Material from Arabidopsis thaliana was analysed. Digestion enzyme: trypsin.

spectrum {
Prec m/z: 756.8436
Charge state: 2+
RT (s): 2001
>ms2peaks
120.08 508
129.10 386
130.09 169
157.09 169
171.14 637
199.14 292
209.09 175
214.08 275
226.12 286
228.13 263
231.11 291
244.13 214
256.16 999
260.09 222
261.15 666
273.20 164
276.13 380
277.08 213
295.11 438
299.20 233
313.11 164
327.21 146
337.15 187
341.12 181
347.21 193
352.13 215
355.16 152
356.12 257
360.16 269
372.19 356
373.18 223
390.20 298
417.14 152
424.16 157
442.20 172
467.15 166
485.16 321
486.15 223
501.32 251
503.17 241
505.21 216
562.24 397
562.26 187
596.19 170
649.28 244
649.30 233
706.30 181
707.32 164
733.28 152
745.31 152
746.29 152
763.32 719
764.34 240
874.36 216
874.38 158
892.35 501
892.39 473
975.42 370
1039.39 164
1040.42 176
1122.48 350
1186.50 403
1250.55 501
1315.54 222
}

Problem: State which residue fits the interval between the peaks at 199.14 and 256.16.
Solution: gap=57.02; residue=glycine (G); residue mass=57.02

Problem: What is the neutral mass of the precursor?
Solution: The expression (m/z − 1.00728) × 2 evaluates to 1511.673 Da.

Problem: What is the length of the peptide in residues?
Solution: A total of 15 residues.

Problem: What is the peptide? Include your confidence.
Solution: VVGAFM[Oxidation]EGGSGDENK - 99%

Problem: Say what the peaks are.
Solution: 256.16 (b3) | 763.32 (y8) | 261.15 (y2) | 171.14 (a2) | 892.35 (y9) | 562.24 (y5) | 372.19 (y3-18) | 390.20 (y3) | 199.14 (b2) | 228.13 (int VGA) | 649.28 (y6) | 299.20 (a4) | 260.09 (int SGD) | 505.21 (y4) | 874.36 (y9-18) | 244.13 (y2-17) | 706.30 (y7) | 1039.39 (y10) | 745.31 (y8-18) | 746.29 (y8-17) | 327.21 (b4)

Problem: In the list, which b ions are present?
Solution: b2, b3 and b4.

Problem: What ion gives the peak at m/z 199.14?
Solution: The ion at m/z 199.14 is b2, corresponding to the first 2 residues (VV), charge 1+.

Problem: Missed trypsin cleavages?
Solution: It has none.

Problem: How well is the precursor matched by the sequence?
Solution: theoretical_mz=756.8354; error=+10.9 ppm.